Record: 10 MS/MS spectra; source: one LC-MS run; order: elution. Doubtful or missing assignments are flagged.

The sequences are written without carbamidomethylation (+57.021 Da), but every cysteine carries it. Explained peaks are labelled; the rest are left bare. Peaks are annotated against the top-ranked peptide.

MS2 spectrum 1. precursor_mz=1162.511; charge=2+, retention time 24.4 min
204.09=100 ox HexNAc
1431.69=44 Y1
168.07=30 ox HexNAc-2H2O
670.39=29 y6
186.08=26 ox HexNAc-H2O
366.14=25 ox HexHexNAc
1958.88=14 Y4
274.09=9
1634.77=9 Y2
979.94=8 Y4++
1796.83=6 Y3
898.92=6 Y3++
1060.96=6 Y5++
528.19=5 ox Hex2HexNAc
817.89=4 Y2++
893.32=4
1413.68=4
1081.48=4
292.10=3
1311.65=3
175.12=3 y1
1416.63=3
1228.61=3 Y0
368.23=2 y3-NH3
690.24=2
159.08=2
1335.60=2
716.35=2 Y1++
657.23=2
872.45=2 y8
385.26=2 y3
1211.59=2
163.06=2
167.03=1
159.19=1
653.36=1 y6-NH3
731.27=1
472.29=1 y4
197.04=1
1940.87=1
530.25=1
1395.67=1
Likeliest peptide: ENISDPTSPLR plus an N-glycan near 1095 Da; its composition is open, good, 90%

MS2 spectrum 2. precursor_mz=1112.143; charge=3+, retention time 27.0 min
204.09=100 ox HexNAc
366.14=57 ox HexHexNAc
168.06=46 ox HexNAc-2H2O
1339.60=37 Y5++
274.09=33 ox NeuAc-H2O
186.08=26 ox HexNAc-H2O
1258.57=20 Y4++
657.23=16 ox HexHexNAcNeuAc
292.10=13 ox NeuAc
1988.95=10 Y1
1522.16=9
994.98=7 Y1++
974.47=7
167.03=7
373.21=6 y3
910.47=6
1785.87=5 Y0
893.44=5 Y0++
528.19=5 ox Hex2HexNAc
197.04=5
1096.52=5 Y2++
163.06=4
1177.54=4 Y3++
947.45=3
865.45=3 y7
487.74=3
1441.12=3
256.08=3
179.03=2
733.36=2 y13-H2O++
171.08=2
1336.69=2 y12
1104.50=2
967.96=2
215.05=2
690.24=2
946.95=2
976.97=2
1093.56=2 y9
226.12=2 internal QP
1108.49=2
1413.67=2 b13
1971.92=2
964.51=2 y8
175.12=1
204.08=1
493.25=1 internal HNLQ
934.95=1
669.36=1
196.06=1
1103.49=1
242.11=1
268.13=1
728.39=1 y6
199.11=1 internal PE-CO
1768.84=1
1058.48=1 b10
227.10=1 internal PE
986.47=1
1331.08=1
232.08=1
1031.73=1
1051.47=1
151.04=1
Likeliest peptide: N[Glycan:HexNAc3Hex4NeuAc1]STFGSVEVHNLQPEK, good, 90%

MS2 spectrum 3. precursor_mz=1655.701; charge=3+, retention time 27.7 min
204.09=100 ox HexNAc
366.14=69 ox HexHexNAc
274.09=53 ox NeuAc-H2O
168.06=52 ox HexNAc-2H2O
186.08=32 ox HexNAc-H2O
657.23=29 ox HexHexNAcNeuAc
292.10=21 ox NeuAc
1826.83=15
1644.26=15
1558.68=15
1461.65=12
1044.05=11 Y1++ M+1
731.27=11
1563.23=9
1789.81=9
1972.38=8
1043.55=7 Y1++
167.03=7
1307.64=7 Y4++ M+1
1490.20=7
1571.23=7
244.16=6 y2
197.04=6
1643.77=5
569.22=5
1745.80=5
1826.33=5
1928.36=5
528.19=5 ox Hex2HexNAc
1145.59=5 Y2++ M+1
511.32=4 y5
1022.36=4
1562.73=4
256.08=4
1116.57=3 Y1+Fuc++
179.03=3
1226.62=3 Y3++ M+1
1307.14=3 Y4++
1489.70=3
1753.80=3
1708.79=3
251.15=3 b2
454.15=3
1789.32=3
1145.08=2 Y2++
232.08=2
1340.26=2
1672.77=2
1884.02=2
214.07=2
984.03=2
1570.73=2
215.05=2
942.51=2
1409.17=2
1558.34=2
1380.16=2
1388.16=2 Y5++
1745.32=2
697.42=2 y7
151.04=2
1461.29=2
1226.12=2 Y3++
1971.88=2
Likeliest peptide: LHINHNN[Glycan:HexNAc6Hex7Fuc1NeuAc2]LTESVGPLPK via the M+1 peak, good, 90%

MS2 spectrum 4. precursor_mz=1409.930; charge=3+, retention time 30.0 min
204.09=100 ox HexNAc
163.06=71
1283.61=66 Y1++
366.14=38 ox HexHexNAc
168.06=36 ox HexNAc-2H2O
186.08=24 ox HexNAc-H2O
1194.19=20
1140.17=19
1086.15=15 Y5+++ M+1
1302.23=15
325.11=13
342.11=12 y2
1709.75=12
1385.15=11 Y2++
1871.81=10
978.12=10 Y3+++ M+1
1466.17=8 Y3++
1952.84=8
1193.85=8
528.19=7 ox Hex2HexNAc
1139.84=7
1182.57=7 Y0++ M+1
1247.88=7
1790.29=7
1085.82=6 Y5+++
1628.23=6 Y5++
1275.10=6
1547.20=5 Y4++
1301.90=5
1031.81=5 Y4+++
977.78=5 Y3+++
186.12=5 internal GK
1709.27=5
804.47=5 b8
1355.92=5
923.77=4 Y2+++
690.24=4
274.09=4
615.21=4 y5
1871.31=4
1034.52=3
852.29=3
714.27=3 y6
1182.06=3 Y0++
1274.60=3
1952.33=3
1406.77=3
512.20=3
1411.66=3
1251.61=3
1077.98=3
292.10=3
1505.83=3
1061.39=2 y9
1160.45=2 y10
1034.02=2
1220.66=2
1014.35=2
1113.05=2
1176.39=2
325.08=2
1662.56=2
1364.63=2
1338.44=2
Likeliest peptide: LAGKPTHVNVSVVM[Oxidation]AEVDGTCY carrying about 1865 Da of N-glycan of unsettled composition, good, 90%

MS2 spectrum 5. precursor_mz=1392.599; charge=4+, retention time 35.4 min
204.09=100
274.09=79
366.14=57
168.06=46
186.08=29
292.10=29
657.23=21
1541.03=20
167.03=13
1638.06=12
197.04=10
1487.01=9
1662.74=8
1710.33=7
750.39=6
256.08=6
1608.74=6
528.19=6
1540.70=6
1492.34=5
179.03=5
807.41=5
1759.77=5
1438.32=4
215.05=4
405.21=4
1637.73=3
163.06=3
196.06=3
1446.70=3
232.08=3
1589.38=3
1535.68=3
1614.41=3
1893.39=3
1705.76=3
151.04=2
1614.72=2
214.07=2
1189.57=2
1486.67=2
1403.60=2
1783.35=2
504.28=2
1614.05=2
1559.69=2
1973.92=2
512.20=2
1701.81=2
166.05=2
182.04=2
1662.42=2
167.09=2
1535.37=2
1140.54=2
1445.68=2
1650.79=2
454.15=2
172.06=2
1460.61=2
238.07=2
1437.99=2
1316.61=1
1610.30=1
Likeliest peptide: no confident match

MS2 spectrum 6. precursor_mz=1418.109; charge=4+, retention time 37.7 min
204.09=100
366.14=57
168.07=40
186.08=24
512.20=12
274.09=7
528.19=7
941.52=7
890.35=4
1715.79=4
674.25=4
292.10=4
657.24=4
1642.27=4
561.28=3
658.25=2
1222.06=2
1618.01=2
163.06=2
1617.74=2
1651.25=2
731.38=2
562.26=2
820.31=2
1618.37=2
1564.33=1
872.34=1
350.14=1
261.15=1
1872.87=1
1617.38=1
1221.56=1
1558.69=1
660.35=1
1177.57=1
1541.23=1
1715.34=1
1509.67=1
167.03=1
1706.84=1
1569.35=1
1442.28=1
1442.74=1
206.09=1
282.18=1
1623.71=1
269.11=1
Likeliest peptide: no peptide assigned

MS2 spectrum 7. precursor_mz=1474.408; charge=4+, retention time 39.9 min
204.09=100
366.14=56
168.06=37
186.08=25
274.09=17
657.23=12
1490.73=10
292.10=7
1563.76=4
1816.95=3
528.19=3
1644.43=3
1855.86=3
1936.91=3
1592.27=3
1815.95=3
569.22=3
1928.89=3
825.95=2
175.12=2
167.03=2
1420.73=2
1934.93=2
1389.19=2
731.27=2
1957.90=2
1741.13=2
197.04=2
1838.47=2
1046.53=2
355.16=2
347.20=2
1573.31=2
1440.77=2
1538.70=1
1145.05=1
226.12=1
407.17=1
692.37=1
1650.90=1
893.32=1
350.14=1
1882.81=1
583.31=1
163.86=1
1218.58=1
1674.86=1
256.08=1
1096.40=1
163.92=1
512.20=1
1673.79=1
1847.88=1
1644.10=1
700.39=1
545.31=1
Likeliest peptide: no confident match

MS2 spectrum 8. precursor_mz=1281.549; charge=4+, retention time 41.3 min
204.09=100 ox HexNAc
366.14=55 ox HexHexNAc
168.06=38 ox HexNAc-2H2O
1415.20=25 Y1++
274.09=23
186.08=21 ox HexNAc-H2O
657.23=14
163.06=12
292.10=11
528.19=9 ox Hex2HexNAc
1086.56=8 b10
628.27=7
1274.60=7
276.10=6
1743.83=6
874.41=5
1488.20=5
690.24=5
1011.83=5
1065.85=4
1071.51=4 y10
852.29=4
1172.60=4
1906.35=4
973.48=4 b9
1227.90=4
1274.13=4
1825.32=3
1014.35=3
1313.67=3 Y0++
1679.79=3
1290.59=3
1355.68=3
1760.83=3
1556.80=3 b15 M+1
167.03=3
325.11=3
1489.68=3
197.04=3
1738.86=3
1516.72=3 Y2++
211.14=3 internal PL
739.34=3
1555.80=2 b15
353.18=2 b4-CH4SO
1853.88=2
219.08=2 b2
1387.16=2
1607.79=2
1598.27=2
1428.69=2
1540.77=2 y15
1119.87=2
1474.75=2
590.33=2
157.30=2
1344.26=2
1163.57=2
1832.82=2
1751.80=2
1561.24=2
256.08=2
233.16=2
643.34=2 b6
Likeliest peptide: M[Oxidation]ATPLLMQALPMGALPQGPMQNATK plus an N-glycan near 2497 Da; its composition is open, good, 90%

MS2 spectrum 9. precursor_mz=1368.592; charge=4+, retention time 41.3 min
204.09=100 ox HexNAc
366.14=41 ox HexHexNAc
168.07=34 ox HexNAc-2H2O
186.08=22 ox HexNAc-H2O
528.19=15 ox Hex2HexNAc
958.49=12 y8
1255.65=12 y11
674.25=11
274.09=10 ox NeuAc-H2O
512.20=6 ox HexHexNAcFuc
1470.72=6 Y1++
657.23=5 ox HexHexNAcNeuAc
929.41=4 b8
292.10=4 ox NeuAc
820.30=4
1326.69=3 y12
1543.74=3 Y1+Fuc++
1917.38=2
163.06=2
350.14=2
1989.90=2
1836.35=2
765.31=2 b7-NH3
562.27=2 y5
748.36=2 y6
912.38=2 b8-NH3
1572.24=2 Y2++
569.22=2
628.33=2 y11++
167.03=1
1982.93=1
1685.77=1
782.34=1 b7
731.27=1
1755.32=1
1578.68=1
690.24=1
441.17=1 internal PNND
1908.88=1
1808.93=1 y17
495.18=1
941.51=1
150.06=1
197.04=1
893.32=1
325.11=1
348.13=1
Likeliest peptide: NPNNDQVFPNGTLAPSIPIWGGSWR, glycosylated (about 2733 Da of glycan, composition uncertain), taking the precursor as the M+1 isotope peak, good, 90%

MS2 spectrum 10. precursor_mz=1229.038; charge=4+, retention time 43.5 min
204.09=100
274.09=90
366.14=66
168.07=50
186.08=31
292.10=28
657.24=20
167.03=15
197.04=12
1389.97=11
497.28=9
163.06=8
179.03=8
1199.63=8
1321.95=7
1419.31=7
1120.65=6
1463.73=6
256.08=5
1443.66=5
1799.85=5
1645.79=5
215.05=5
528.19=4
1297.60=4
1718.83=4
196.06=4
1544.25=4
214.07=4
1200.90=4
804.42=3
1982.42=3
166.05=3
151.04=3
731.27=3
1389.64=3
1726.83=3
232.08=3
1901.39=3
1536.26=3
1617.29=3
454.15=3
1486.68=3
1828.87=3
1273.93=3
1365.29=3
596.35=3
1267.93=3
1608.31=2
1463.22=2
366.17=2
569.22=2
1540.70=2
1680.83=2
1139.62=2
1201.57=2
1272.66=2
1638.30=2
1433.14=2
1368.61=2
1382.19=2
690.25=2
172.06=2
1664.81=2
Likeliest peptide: no reliable match

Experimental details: The proteins had been digested by trypsin. Fragmentation method: HCD.